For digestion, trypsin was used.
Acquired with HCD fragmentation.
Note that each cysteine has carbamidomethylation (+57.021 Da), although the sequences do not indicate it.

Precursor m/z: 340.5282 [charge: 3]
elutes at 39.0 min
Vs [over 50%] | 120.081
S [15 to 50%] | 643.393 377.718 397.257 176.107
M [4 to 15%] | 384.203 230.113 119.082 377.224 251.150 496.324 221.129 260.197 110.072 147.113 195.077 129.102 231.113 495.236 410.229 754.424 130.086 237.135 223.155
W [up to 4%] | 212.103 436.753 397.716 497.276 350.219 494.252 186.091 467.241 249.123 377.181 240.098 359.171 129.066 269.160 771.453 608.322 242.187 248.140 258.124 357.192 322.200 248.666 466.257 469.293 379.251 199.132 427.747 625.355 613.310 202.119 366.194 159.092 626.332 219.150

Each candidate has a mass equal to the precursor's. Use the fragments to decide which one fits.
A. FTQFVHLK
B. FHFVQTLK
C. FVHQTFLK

Which one? A, FTQFVHLK.

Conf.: near certain
Ions assigned: [(147.113, "y_1"), (260.197, "y_2"), (397.257, "y_3"), (199.132, "y_3++"), (496.324, "y_4"), (248.666, "y_4++"), (643.393, "y_5"), (322.200, "y_5++"), (771.453, "y_6"), (436.753, "y_7++"), (249.123, "b_2"), (377.181, "b_3"), (129.102, "y_1-H2O"), (130.086, "y_1-NH3"), (242.187, "y_2-H2O"), (754.424, "y_6-NH3"), (377.718, "y_6-NH3++"), (427.747, "y_7-H2O++"), (231.113, "b_2-H2O"), (359.171, "b_3-H2O"), (221.129, "a_2"), (202.119, "int. TQ-CO"), (212.103, "int. TQ-H2O"), (223.155, "int. HL-CO"), (230.113, "int. TQ"), (237.135, "int. VH"), (251.150, "int. HL"), (350.219, "int. VHL"), (384.203, "int. FVH"), (110.072, "Imm-H"), (120.081, "Imm-F")]